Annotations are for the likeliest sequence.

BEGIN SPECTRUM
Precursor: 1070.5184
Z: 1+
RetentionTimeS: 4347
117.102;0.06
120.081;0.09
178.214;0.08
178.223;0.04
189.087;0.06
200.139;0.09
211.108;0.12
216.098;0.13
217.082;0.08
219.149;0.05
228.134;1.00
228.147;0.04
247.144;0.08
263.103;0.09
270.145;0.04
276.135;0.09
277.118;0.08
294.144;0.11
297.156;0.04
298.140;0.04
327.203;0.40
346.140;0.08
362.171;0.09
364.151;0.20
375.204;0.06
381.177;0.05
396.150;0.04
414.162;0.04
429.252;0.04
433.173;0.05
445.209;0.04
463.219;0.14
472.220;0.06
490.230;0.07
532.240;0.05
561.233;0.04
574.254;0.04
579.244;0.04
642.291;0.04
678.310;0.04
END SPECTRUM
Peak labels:
- 228.134: b2
- 327.203: b3
- 364.151: internal-FDT
- 463.219: internal-VFDT
- 216.098: internal-SQ
- 294.144: y2
- 120.081: immonium F
- 276.135: y2-H2O
- 263.103: internal-FD
- 362.171: internal-VFD
- 200.139: a2
- 217.082: internal-DT
- 247.144: internal-VF
- 346.140: internal-FDT-H2O
- 490.230: internal-QVFD
- 375.204: internal-QVF
- 189.087: internal-TS
- 219.149: internal-VF-CO
- 381.177: y3
- 579.244: y5-H2O
Candidate peptides:
* VQVFDTSQF: 98%
Modifications: none
Formula: C49H71N11O16
Error: +2.9 ppm
Intensity explained: 75%
Bonds covered: 4 of 8
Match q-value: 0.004
From protein: Interferon regulatory factor 8 (IRF8, Q02556)
Location: 319-327
Organism: Homo sapiens
Measured neutral mass: 1069.511 Da
Residues whose order the peaks leave open: V1-Q2, F4-T6, Q8-F9

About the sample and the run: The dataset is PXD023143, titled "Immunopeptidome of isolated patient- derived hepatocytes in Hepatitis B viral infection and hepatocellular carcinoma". Sample from Homo sapiens. Conditions of this sample: extract: HLA-I bound peptides (immunoprecipitation). No protease step here; the peptides were measured undigested. Data were collected with HCD fragmentation on Orbitrap Fusion Lumos.